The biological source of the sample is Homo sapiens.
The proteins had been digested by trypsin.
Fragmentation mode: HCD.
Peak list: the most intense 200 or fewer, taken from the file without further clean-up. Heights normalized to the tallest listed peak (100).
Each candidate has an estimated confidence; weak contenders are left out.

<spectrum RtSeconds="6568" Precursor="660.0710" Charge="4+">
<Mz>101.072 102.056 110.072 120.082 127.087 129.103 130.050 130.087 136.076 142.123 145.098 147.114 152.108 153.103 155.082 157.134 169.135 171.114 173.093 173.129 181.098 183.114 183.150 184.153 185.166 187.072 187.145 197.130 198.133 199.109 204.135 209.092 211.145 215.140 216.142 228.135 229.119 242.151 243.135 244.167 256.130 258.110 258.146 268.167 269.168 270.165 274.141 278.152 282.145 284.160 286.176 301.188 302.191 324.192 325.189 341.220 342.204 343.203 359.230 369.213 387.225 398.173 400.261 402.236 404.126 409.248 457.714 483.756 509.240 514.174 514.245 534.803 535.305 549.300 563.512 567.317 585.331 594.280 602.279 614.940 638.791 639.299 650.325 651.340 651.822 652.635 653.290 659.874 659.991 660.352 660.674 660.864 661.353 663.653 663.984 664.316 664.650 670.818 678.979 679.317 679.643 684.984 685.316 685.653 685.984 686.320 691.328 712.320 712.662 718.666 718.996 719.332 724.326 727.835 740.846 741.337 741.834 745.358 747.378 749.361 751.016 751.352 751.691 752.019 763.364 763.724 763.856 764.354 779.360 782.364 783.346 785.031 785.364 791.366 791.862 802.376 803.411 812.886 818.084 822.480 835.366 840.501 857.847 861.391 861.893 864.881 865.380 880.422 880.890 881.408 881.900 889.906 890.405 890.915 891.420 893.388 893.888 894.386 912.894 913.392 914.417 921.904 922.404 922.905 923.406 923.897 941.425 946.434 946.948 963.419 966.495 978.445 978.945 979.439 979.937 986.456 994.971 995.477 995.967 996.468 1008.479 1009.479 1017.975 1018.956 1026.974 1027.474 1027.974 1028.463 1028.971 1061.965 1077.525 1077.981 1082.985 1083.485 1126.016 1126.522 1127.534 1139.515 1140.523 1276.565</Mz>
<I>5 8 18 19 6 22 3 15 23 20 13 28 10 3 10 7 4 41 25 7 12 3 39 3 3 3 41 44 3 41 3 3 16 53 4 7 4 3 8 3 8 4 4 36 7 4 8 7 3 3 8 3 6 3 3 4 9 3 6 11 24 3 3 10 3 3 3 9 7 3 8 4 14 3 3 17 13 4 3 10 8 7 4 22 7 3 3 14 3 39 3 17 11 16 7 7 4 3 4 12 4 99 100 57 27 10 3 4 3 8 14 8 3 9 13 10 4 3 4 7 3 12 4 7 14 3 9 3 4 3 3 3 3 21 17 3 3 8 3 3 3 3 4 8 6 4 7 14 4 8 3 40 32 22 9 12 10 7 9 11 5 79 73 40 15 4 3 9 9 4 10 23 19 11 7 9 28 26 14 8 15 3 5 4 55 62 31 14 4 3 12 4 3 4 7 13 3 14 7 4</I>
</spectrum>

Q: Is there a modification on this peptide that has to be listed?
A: Yes, this peptide carries oxidation on M11.

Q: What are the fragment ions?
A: 101.072 [imm(Q)], 102.056 [imm(E)], 110.072 [imm(H)], 120.082 [imm(F)], 129.103 [y1-H2O], 130.087 [y1-NH3], 145.098 [TA-CO internal], 147.114 [y1], 155.082 [TA-H2O internal], 171.114 [LG internal], 173.093 [TA internal], 181.098 [y3-H2O++], 183.150 [PL-CO internal], 184.153 [PL-CO internal isotope], 187.145 [a2], 197.130 [b2-H2O], 198.133 [b2-H2O isotope], 199.109 [TP internal], 211.145 [PL internal], 215.140 [b2], 216.142 [b2 isotope], 228.135 [LGG internal], 256.130 [TAT-H2O internal], 268.167 [b3-H2O], 269.168 [b3-H2O isotope], 274.141 [TAT internal], 278.152 [y2], 286.176 [b3], 325.189 [PLGG internal], 359.230 [a4], 369.213 [b4-H2O], 387.225 [b4], 409.248 [PTPL internal], 535.305 [y4], 567.317 [b6-H2O], 585.331 [b6], 614.940 [y16+++], 638.791 [y10++], 650.325 [y5], 652.635 [y17+++], 684.984 [y18+++], 685.316 [y18+++ isotope], 685.653 [y18+++ 2nd isotope], 685.984 [y18+++ 3rd isotope], 712.320 [y11++], 718.666 [y19+++], 718.996 [y19+++ isotope], 719.332 [y19+++ 2nd isotope], 740.846 [y12++], 751.016 [y20+++], 779.360 [y6], 782.364 [y13-H2O++], 791.366 [y13++], 791.862 [y13++ isotope], 861.391 [y15-CH4SO++], 861.893 [y15-CH4SO++ isotope], 864.881 [y14++], 865.380 [y14++ isotope], 880.422 [y7], 889.906 [y16-CH4SO++], 890.405 [y16-CH4SO++ isotope], 890.915 [y16-CH4SO++ 2nd isotope], 891.420 [y16-CH4SO++ 3rd isotope], 893.388 [y15++], 893.888 [y15++ isotope], 894.386 [y15++ 2nd isotope], 912.894 [y16-H2O++], 913.392 [y16-H2O++ isotope], 921.904 [y16++], 922.404 [y16++ isotope], 922.905 [y16++ 2nd isotope], 923.406 [y16++ 3rd isotope], 978.445 [y17++], 978.945 [y17++ isotope], 979.439 [y17++ 2nd isotope], 979.937 [y17++ 3rd isotope], 994.971 [y18-CH4SO++], 995.477 [y18-CH4SO++ isotope], 1008.479 [y8], 1009.479 [y8 isotope], 1017.975 [y18-H2O++], 1026.974 [y18++], 1027.474 [y18++ isotope], 1027.974 [y18++ 2nd isotope], 1126.016 [y20++], 1126.522 [y20++ isotope], 1139.515 [y9], 1140.523 [y9 isotope], 1276.565 [y10]

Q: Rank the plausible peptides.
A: LTATPTPLGGM(+15.99)TGFHMQTEDRTMK
Assignment confidence: secure, 99%